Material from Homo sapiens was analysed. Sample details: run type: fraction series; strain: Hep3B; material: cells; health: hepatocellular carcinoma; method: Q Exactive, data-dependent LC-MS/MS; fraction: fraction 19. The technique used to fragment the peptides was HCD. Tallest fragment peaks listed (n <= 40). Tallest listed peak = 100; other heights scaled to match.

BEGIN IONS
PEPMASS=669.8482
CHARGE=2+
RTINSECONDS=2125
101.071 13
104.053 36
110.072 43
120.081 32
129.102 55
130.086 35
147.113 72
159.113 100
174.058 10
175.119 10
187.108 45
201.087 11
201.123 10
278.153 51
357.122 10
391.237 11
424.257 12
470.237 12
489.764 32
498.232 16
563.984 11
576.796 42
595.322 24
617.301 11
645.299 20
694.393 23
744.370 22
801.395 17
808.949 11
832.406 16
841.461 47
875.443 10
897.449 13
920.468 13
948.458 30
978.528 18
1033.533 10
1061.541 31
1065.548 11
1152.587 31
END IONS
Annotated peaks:
y1 +K	147.113
y2 +M	278.153
y3 +L	391.237
y5 +GF	595.322
y6 +V	694.393
y7 +F	841.461
y8 +H	978.528
y8²⁺	489.764
y9 +S	1065.548
y10 +S	1152.587
y10²⁺	576.796
b2 +SV	187.108
b5 +SSH	498.232
b6 +F	645.299
b7 +V	744.370
b8 +G	801.395
b9 +F	948.458
b10 +L	1061.541
y1-H2O	129.102
y1-NH3	130.086
a2	159.113
a5	470.237
a6	617.301
a9	920.468
imm. M	104.053
imm. H	110.072
imm. F	120.081
Ranking:
* SVSSHFVGFLMK | 99%
Molecular formula: C62H95N15O16S
Calculated monoisotopic mass: 1337.6802 Da
Precursor mass error: +1.2 ppm
Matched intensity: 85%
Taxon: Homo sapiens
Precursor neutral mass: 1337.682 Da
Order taken from the database: S1-V2